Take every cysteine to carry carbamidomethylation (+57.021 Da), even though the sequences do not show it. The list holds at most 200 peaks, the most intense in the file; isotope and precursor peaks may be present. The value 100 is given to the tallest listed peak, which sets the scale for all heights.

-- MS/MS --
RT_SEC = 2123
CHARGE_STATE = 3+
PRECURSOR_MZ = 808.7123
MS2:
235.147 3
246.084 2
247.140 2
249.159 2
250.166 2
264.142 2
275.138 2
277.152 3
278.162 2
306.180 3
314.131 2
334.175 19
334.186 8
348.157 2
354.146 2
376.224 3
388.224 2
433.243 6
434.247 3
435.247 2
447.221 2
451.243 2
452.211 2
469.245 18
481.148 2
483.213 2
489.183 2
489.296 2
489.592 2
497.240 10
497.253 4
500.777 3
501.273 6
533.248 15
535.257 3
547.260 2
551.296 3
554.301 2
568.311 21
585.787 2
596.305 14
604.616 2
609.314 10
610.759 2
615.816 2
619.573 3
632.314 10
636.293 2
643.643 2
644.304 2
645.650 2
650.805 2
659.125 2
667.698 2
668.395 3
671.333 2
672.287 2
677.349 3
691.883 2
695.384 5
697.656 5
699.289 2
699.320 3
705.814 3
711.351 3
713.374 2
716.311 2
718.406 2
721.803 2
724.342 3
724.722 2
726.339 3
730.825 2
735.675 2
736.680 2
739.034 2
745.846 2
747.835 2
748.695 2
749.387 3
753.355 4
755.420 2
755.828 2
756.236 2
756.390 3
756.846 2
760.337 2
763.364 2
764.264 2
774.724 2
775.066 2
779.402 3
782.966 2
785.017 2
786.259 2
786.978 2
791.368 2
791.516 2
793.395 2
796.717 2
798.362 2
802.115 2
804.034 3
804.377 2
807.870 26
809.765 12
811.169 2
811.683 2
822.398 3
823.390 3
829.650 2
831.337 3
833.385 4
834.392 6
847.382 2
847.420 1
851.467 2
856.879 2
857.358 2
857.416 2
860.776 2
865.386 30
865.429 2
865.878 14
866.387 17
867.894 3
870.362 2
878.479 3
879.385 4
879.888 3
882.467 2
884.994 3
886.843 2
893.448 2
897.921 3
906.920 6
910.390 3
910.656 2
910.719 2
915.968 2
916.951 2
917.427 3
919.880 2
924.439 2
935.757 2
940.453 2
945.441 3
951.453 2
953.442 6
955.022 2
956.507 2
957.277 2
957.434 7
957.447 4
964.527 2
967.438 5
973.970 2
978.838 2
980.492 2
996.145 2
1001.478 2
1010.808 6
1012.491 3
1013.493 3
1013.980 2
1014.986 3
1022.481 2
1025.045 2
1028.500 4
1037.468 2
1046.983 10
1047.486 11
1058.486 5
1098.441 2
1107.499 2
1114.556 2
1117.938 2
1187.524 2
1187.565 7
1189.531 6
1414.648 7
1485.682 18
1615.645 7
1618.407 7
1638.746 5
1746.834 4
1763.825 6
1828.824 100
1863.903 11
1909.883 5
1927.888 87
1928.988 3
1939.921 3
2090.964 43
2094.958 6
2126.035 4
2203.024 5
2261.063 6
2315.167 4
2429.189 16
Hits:
- YGLYVVDEANIETHGMVPM[Oxidation]NR - 99%
Modifications: oxidation on M19
Chemical formula: C105H162N28O34S2
Monoisotopic mass: 2423.1250 Da
Error: -4.1 ppm
Share of listed intensity explained: 48%
Bonds covered: 14 of 20
From protein: Beta-galactosidase (lacZ, Q8X685)
Taxon: Escherichia coli
Measured neutral mass: 2423.115 Da
Peak assignments: 533.248: y4; 632.314: y5; 763.364: y6; 957.434: y8; 1058.486: y9; 1187.524: y10; 650.805: y11(2+); 1414.648: y12; 1485.682: y13; 865.386: y15(2+); 1828.824: y16; 1927.888: y17; 2090.964: y18; 697.656: y18(3+); 2261.063: y20; 334.175: b3; 497.240: b4; 596.305: b5; 695.384: b6; 699.320: y12-NH3(2+); 833.385: y15-CH4SO(2+); 856.879: y15-NH3(2+); 1863.903: y17-CH4SO; 1909.883: y17-H2O; 1037.468: y18-NH3(2+); 1107.499: b10-NH3; 306.180: a3; 469.245: a4; 568.311: a5; 249.159: int LY-CO; 277.152: int LY; 376.224: int LYV; 433.243: int GLYV; 434.247: int GLYV M+1; 435.247: int GLYV M+2

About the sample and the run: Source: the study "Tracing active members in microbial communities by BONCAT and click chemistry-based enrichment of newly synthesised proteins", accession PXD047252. The study covers Saccharomyces cerevisiae and Escherichia coli str. K-12 substr. W3110. Experimental condition: extract: newly synthesised protein eluate (amino acid-blocked streptavidin beads). Digestion: trypsin. MS instrument: Bruker Daltonics timsTOF series.